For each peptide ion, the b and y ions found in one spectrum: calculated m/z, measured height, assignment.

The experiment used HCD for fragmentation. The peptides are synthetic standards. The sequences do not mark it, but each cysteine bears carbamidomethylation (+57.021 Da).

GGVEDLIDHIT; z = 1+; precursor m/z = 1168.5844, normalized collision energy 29
936.442 (100) "b9"
1049.526 (90) "b10"
370.208 (31) "y3"
485.235 (31) "y4"
571.272 (23) "b6"
598.320 (12) "y5"
799.383 (12) "b8"
711.404 (12) "y6"
684.356 (10) "b7"
458.188 (8) "b5"
826.430 (6) "y7"
955.473 (4) "y8"
343.161 (3) "b4"
214.119 (2) "b3"
233.150 (1) "y2"
1054.542 (1) "y9"

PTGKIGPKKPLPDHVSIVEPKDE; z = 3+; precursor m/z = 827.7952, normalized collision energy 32
488.235 (100) "y4"
997.575 (55) "b19++"
384.224 (29) "b4"
783.462 (28) "b15++"
497.308 (25) "b5"
826.978 (23) "b16++"
933.054 (21) "b18++"
883.520 (21) "b17++"
916.462 (21) "y8"
391.182 (17) "y3"
733.928 (17) "b14++"
665.398 (13) "b13++"
1117.709 (12) "b11"
199.108 (12) "b2"
554.330 (11) "b6"
907.572 (11) "b9"
559.358 (9) "b11++"
779.477 (9) "b8"
617.278 (8) "y5"
993.039 (8) "y18++"
716.346 (7) "y6"
263.087 (6) "y2"
1015.531 (6) "y9"
682.838 (6) "y12++"
1049.581 (6) "y19++"
1152.589 (6) "y10"
256.129 (6) "b3"
454.290 (6) "b9++"
1329.789 (5) "b13"
1364.669 (5) "y12"
576.798 (5) "y10++"
1574.806 (4) "y14"
829.430 (3) "y7"
148.060 (3) "y1"
851.954 (2) "y15++"
502.816 (2) "b10++"
1192.663 (2) "y22++"
1267.616 (2) "y11"
1142.139 (2) "y21++"
964.528 (2) "y17++"

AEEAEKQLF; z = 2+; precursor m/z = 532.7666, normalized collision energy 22
201.087 (100) "b2"
864.446 (99) "y7"
166.086 (93) "y1"
899.447 (93) "b8"
786.363 (80) "b7"
735.404 (52) "y6"
279.170 (40) "y2"
664.366 (31) "y5"
330.130 (30) "b3"
450.227 (26) "b8++"
535.324 (24) "y4"
393.685 (20) "b7++"
401.167 (16) "b4"
432.727 (16) "y7++"
530.209 (15) "b5"
658.304 (12) "b6"
497.248 (9) "y8++"
407.229 (4) "y3"
993.489 (2) "y8"

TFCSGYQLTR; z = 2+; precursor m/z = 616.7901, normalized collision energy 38
984.457 (100) "y8"
824.426 (75) "y7"
737.394 (45) "y6"
175.119 (25) "y1"
517.309 (16) "y4"
249.123 (16) "b2"
389.251 (13) "y3"
680.373 (12) "y5"
276.167 (10) "y2"
409.154 (6) "b3"
1131.525 (2) "y9"

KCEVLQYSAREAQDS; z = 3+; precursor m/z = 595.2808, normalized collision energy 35
517.244 (100) "b4"
630.328 (79) "b5"
221.077 (61) "y2"
106.050 (59) "y1"
863.385 (52) "y8"
1026.449 (41) "y9"
718.354 (30) "b12++"
776.353 (29) "y7"
289.133 (20) "b2"
782.383 (17) "b13++"
418.175 (17) "b3"
839.896 (14) "b14++"
682.835 (13) "b11++"
705.316 (12) "y6"
618.314 (10) "b10++"
315.668 (8) "b5++"
379.697 (5) "b6++"
349.135 (4) "y3"
1154.507 (4) "y10"
461.229 (4) "b7++"

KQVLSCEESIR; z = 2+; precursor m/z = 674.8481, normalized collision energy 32
1092.535 (100) "y9"
993.467 (87) "y8"
880.383 (72) "y7"
1220.594 (42) "y10"
793.351 (20) "y6"
356.229 (18) "b3"
175.119 (14) "y1"
257.161 (13) "b2"
375.235 (11) "y3"
469.313 (10) "b4"
504.278 (9) "y4"
633.320 (7) "y5"
556.345 (3) "b5"
497.237 (2) "y8++"
288.203 (2) "y2"
610.801 (2) "y10++"
845.419 (2) "b7"
974.461 (2) "b8"
440.695 (2) "y7++"
1174.577 (1) "b10"
716.376 (1) "b6"
397.179 (1) "y6++"

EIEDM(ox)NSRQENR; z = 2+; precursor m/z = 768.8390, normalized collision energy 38
289.162 (100) "y2"
175.119 (76) "y1"
525.741 (47) "y8++"
243.134 (23) "b2"
546.263 (23) "y4"
452.223 (21) "y7++"
395.202 (13) "y6++"

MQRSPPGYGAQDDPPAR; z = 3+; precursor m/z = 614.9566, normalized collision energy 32
440.262 (100) "y4"
754.366 (13) "b7"
798.374 (10) "y7"
670.315 (9) "y6"
917.430 (9) "b8"
487.729 (8) "b9++"
974.451 (8) "b9"
1045.488 (7) "b10"
343.209 (7) "y3"
555.289 (6) "y5"
503.239 (6) "b4"
220.634 (6) "y4++"
926.433 (5) "y9"
300.650 (4) "b5++"
175.119 (4) "y1"
416.207 (4) "b3"
523.248 (4) "b10++"
459.219 (3) "b8++"
869.411 (2) "y8"
377.687 (2) "b7++"
399.691 (2) "y7++"
600.292 (2) "b5"
349.176 (2) "b6++"
260.106 (1) "b2"
1146.517 (1) "y11"
246.156 (1) "y2"
792.382 (1) "y15++"
587.277 (1) "b11++"
1403.601 (1) "b13"
172.108 (1) "y3++"
670.815 (1) "y13++"
856.411 (1) "y16++"
697.345 (1) "b6"
545.252 (1) "y10++"
702.304 (1) "b13++"
278.148 (1) "y5++"
1243.570 (1) "y12"
622.289 (1) "y12++"

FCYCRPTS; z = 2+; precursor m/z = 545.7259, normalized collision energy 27
783.345 (100) "y6"
308.106 (36) "b2"
620.282 (29) "y5"
472.192 (21) "y7++"
943.376 (18) "y7"
460.251 (9) "y4"
787.301 (6) "b5"
304.150 (5) "y3"
493.205 (5) "b7++"
471.170 (3) "b3"
394.154 (2) "b5++"
392.176 (2) "y6++"
442.681 (1) "b6++"
106.050 (1) "y1"
631.200 (1) "b4"
207.098 (1) "y2"
985.402 (1) "b7"

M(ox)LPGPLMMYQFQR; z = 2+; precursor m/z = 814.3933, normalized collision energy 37
1367.660 (100) "y11"
1003.449 (89) "y7"
872.408 (78) "y6"
1270.607 (65) "y10"
175.119 (63) "y1"
741.368 (51) "y5"
1213.586 (26) "y9"
1116.533 (25) "y8"
578.305 (17) "y4"
450.246 (15) "y3"

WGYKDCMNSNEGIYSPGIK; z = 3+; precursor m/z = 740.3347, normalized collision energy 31
414.271 (100) "y4"
664.366 (100) "y6"
834.472 (86) "y8"
501.303 (45) "y5"
963.515 (24) "y9"
777.451 (19) "y7"
147.113 (11) "y1"
941.364 (10) "b7"
1077.557 (10) "y10"
244.108 (10) "b2"
1055.407 (9) "b8"
810.324 (8) "b6"
650.293 (7) "b5"
317.218 (7) "y3"
1164.589 (7) "y11"
693.266 (7) "b11++"
1142.439 (7) "b9"
1016.959 (6) "y18++"
407.171 (6) "b3"
260.197 (5) "y2"
721.777 (4) "b12++"
571.723 (4) "b9++"
528.207 (4) "b8++"
628.745 (4) "b10++"
1278.632 (3) "y12"
1256.482 (3) "b10"
906.916 (1) "y16++"
1442.546 (1) "b12"
471.186 (1) "b7++"
332.687 (1) "y6++"

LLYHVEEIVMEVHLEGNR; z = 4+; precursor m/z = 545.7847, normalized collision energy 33
542.764 (100) "y9++"
588.310 (98) "y5"
363.188 (91) "y6++"
725.369 (90) "y6"
884.451 (76) "b7"
592.298 (68) "y10++"
597.633 (63) "y15+++"
475.226 (56) "y4"
412.722 (42) "y7++"
346.183 (39) "y3"
824.437 (38) "y7"
953.480 (34) "y8"
1084.520 (29) "y9"
827.417 (29) "y14++"
477.244 (26) "y8++"
227.175 (23) "b2"
755.409 (21) "b6"
997.535 (21) "b8"
527.298 (20) "b4"
777.883 (20) "y13++"
651.988 (18) "y16+++"
626.366 (18) "b5"
689.682 (15) "y17+++"
175.119 (15) "y1"
1183.589 (14) "y10"
648.840 (9) "y11++"
713.361 (9) "y12++"
895.946 (6) "y15++"
442.729 (6) "b7++"
614.326 (3) "b10++"
1296.673 (2) "y11"
378.208 (2) "b6++"